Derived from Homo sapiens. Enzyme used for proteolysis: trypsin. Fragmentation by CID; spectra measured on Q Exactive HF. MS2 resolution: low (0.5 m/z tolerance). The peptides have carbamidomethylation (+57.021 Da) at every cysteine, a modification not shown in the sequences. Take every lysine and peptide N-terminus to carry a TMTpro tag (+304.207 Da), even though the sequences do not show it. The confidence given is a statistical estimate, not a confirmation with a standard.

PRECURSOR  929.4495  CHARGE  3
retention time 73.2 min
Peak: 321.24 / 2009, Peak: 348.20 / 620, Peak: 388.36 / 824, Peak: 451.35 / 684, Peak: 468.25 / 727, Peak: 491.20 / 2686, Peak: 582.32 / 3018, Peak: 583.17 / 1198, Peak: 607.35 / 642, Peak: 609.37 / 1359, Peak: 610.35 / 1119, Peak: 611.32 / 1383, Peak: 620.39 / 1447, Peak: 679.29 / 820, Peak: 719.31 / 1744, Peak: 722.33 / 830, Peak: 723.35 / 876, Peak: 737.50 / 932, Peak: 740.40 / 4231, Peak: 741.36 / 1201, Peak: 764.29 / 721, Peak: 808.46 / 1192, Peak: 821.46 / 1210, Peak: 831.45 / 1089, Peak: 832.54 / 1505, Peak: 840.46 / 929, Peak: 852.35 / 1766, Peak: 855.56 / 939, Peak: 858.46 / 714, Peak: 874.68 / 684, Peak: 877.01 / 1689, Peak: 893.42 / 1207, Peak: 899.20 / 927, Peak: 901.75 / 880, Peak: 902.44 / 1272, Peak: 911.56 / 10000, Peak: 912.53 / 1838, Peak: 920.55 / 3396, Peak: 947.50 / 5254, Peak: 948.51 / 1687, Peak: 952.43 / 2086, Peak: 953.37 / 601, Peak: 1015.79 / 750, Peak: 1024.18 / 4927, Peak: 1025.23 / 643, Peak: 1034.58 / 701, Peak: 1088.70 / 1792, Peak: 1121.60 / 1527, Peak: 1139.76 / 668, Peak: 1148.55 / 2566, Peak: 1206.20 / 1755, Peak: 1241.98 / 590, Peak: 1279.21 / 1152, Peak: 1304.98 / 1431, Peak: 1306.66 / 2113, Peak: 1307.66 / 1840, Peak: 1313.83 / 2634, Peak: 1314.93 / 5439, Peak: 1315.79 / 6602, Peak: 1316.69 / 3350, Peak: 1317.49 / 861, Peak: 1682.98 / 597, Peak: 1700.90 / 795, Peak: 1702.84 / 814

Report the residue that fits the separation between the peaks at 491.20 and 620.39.
Here the gap is 129.19, a match for glutamate (E) with its residue mass of 129.04.

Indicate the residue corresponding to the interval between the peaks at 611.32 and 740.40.
They sit 129.08 apart, and that matches glutamate (E) (residue mass 129.04).

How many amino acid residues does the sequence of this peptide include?
18 amino acid residues.

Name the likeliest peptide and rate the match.
ADEVLDCQSNQNRPDECK [99%]

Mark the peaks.
911.56,y12-H2O++
947.50,b6
1024.18,b15++
740.40,y3
920.55,y12++
491.20,b2
1148.55,y16++
952.43,y5
1088.70,b16++
1206.20,y17++
719.31,b4 or b10++
948.51,b6 13C
832.54,b5
620.39,b3
611.32,y2
741.36,y3 13C
723.35,y3-NH3 or y15+++
722.33,y3-H2O
1034.58,y14++
451.35,y1
348.20,a1
953.37,y5 13C